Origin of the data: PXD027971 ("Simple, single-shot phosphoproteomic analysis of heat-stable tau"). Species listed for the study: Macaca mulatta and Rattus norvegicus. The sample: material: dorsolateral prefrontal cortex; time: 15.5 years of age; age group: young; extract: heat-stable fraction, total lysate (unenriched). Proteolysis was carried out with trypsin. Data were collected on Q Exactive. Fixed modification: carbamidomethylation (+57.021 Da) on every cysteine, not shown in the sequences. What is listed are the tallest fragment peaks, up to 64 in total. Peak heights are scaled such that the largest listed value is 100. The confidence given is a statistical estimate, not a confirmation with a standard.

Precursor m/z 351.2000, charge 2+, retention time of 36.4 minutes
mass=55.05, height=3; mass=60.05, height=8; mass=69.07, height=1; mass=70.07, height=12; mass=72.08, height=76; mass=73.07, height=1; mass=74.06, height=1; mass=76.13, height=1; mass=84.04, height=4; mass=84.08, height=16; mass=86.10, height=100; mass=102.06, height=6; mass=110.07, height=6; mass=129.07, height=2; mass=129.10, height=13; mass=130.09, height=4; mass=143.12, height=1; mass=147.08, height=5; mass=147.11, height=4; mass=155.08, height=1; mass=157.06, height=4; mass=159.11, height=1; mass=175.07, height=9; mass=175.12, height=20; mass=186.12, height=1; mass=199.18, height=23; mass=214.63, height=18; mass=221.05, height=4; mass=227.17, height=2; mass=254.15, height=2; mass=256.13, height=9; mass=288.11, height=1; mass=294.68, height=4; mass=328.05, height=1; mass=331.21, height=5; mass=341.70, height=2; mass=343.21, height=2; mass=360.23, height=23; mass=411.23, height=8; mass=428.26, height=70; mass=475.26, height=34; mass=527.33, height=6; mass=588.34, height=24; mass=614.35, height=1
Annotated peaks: 175.12 = y1; 331.21 = y3; 428.26 = y4; 214.63 = y4++; 527.33 = y5; 614.35 = y6; 175.07 = b2; 411.23 = y4-NH3; 157.06 = b2-H2O; 256.13 = b3-H2O; 60.05 = a1; 147.08 = a2; 155.08 = internal PG; 254.15 = internal VPG; 70.07 = imm(P); 72.08 = imm(V)
Best match: SSVPGVR 90%
PTMs: none
Error: -1.9 ppm
Intensity explained: 47%
Cleavages seen: 5 of 6
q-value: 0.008
Neutral mass: 700.385 Da
Order not shown by the fragments: G5-V6